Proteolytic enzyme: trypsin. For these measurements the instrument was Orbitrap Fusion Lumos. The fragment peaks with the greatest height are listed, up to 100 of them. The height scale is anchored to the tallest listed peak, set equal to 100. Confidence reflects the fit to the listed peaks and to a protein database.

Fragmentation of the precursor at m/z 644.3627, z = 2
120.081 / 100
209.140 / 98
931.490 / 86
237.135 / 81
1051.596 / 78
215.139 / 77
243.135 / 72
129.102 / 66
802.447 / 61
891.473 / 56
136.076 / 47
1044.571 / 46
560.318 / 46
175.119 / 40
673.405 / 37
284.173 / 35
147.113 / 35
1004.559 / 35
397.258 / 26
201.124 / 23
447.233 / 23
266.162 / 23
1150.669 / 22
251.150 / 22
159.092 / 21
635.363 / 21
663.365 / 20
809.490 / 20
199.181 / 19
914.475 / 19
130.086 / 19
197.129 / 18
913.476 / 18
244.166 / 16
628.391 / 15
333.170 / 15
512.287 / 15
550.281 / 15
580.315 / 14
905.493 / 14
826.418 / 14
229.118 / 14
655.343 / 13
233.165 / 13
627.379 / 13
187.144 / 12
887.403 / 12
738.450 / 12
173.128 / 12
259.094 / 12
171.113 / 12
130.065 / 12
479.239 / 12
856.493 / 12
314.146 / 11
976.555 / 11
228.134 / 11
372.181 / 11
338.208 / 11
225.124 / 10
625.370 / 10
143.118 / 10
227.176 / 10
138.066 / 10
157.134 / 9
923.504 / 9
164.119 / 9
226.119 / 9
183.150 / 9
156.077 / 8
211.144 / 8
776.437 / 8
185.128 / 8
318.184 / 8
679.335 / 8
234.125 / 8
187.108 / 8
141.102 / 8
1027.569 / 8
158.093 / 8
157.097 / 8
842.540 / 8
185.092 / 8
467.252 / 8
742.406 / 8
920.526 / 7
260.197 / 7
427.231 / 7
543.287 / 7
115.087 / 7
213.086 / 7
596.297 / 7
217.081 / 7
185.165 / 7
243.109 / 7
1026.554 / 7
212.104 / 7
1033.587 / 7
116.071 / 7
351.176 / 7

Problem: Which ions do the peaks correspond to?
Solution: 147.113: y1 | 284.173: y2 | 397.258: y3 | 512.287: y4 | 625.370: y5 | 738.450: y6 | 809.490: y7 | 1051.596: y9 | 1150.669: y10 | 237.135: b2 | 351.176: b3 | 479.239: b4 | 550.281: b5 | 663.365: b6 | 776.437: b7 | 891.473: b8 | 1004.559: b9 | 129.102: y1-H2O | 130.086: y1-NH3 | 266.162: y2-H2O | 920.526: y8-NH3 | 1033.587: y9-H2O | 333.170: b3-H2O | 209.140: a2 | 635.363: precursor-H2O^2+ | 314.146: internal NQA | 427.231: internal NQAL

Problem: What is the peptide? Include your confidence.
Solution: HVNQALLDLHK, 0.99

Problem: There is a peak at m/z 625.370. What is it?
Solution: The ion observed at m/z 625.370 is y5. It represents the last 5 residues (LDLHK), charge 1+.

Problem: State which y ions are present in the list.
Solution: y1, y2, y3, y4, y5, y6, y7, y9 and y10.